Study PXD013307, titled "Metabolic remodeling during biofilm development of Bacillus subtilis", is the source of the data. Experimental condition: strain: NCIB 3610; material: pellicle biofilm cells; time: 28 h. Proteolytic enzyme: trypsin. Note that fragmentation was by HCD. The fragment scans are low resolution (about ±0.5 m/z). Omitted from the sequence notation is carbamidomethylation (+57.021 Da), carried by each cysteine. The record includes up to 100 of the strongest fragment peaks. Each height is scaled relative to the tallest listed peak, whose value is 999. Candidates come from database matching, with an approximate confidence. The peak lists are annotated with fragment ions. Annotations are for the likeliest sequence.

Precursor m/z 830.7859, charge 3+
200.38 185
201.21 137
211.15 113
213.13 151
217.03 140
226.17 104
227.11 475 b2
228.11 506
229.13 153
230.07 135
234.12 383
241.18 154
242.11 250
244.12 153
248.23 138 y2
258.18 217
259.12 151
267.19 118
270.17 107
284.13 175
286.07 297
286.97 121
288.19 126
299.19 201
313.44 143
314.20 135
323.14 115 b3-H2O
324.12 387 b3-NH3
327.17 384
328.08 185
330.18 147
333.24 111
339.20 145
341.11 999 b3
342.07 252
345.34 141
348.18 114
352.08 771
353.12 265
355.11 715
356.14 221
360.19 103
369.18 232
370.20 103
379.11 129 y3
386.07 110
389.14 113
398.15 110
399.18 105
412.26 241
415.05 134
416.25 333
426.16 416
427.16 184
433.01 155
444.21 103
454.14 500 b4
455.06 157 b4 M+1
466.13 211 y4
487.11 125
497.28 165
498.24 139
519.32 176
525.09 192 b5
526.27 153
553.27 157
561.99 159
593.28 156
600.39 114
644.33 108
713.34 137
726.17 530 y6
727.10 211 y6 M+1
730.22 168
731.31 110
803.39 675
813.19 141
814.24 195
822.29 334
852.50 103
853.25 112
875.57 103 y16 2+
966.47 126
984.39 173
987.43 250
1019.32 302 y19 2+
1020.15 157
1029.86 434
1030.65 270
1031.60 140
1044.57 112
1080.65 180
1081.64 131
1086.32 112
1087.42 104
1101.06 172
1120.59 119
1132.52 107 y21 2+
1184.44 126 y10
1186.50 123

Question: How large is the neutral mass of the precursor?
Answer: The neutral mass is 2489.336 Da, from (m/z − 1.00728) × 3.

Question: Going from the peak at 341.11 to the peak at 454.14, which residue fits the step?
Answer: The gap comes to 113.03. The residue that fits is leucine or isoleucine (L/I), residue mass 113.08.

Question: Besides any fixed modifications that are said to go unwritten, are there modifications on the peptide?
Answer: Yes. Reportable: oxidation on M16.

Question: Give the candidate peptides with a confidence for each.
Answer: ILNIASEAGVKPLPTM[Oxidation]IPYSMTK
Certainty: 0.99

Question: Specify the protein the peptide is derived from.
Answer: Uncharacterized oxidoreductase YvrD (yvrD, O34782), residues 136 to 158.

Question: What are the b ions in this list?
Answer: b2, b3, b4 and b5.